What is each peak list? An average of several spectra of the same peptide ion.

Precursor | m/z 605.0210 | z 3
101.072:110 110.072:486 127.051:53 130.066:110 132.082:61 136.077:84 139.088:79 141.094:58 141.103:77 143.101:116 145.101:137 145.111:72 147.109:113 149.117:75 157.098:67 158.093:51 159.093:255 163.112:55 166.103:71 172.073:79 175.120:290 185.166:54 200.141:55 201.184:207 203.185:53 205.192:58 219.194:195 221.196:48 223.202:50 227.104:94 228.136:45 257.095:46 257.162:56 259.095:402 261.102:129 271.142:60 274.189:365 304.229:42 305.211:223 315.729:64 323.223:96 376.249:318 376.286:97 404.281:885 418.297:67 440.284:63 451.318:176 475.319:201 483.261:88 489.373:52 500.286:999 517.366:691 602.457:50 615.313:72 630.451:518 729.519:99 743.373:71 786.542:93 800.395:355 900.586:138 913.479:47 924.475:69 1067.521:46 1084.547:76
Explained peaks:
y4 500.286
b1 404.281
b2 517.366
b3 630.451
y2 274.189
y7 800.395
y1 175.120
cleaved tag 305.211
b6 900.586
immonium Q 101.072
b4 729.519
a1 376.286
internal PE 227.104
b5 786.542
y4-17 483.261
internal GN 172.073
y10 1084.547
y5 615.313
y6 743.373
internal VG 157.098
internal VGN 271.142
y2-17 257.162
internal NL-28 200.141
a2 489.373
y1-17 158.093
a3 602.457
y8 913.479
y10-17 1067.521
internal NL 228.136
Possible peptides:
* [+304.2054]-VILVGNLGQDPEVR	high, 99%
Mods: an iTRAQ 8-plex tag on the N-terminus | Molecular formula: C73[13C]7H137N22[15N]O24 | Calculated monoisotopic mass: 1812.0412 Da | Backbone bonds with an ion: 12 of 13 | Protein match: Single-stranded DNA-binding protein (ssb, P0AGE0) | Location: 9-22 | Protein's organism: Escherichia coli | Residues whose order the peaks leave open: P11-E12

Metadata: Taxonomy: Escherichia coli. Ions fragmented via HCD.